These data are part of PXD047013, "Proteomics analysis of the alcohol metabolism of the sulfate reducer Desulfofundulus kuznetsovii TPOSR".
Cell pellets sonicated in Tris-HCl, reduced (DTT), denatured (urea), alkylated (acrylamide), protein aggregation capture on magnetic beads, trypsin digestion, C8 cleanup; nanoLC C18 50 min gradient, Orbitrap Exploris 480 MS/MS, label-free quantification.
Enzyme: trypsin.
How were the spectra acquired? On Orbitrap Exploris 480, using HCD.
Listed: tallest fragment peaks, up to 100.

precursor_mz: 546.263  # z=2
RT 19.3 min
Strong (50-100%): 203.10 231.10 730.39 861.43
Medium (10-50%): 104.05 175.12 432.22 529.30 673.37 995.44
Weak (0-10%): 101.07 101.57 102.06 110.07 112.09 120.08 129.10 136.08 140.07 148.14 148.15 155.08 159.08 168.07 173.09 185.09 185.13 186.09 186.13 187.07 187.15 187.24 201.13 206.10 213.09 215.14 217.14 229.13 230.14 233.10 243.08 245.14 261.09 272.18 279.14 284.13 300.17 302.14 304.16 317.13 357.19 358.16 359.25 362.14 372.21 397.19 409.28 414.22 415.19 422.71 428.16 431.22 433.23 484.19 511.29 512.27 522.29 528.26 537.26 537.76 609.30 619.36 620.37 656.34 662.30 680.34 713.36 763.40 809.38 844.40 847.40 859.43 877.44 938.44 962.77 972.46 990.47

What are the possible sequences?
TEMGQLQER
Match probability: 0.99

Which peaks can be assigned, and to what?
175.12 is y1, 304.16 is y2, 432.22 is y3, 673.37 is y5, 730.39 is y6, 861.43 is y7, 431.22 is y7++, 990.47 is y8, 231.10 is b2, 362.14 is b3, 414.22 is y3-H2O, 415.19 is y3-NH3, 656.34 is y5-NH3, 713.36 is y6-NH3, 357.19 is y6-NH3++, 844.40 is y7-NH3, 422.71 is y7-NH3++, 972.46 is y8-H2O, 213.09 is b2-H2O, 203.10 is a2, 233.10 is internal EM-CO, 243.08 is internal EM-H2O, 261.09 is internal EM, 317.13 is internal MGQ, 101.07 is imm(Q), 102.06 is imm(E), 104.05 is imm(M), 112.09 is imm(R-NH3)

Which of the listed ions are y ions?
y1, y2, y3, y5, y6, y7 and y8.